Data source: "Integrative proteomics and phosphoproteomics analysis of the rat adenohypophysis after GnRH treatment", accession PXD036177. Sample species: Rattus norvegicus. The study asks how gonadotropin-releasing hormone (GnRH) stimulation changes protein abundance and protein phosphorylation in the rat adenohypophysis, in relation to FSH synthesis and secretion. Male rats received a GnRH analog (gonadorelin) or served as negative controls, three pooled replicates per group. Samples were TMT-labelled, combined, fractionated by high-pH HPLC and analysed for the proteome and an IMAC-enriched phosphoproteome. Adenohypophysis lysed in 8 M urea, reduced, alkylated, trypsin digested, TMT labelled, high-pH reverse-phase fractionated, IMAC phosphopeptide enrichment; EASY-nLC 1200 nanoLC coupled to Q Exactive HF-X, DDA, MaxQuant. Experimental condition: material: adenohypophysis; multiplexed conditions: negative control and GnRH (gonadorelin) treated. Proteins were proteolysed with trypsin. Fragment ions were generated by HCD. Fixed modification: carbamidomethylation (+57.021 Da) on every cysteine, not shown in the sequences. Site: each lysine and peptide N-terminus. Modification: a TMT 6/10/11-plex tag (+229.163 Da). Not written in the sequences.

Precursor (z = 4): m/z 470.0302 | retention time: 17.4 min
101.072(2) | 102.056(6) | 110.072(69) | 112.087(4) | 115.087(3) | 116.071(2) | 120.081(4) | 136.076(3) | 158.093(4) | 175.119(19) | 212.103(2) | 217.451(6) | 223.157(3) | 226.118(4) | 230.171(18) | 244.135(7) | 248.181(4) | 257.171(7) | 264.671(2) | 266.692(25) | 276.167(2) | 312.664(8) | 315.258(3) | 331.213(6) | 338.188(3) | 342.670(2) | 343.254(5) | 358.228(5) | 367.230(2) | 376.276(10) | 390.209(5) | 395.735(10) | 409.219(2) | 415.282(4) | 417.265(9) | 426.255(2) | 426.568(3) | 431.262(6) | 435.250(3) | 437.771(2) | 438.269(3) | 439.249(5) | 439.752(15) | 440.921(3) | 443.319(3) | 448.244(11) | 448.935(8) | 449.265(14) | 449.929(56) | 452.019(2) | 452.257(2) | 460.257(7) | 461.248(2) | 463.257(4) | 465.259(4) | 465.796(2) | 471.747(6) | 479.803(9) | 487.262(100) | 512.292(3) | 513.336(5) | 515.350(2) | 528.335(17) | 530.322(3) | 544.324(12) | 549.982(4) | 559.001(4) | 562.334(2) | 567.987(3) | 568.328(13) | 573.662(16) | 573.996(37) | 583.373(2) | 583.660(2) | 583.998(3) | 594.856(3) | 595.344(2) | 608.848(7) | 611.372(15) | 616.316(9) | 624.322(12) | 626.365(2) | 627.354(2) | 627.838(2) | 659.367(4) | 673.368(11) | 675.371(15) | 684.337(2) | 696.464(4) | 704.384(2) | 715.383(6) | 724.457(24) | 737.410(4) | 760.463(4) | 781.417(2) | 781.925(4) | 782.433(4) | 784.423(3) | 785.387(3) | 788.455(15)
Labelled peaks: 102.056 immonium E | 112.087 immonium R-NH3 | 158.093 y1-NH3 | 175.119 y1 | 230.171 tag ion | 266.692 y2²⁺ | 315.258 a1 | 331.213 y3²⁺ | 343.254 b1 | 395.735 y4²⁺ | 415.282 b3²⁺ | 460.257 y5²⁺ | 479.803 b4²⁺ | 512.292 y8³⁺ | 515.350 y2-NH3 | 544.324 b5²⁺ | 568.328 b8³⁺ | 608.848 b6²⁺ | 673.368 b7²⁺
Putative IDs:
1) IEKEEEEKR	99%
Mods: only the fixed ones
Share of listed intensity explained: 20%
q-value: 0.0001
From protein: Golgi resident protein GCP60 (Acbd3, Q7TNY6)
Position in protein: 178-186
Species: Rattus norvegicus
Residues the ladder does not order: E2-K3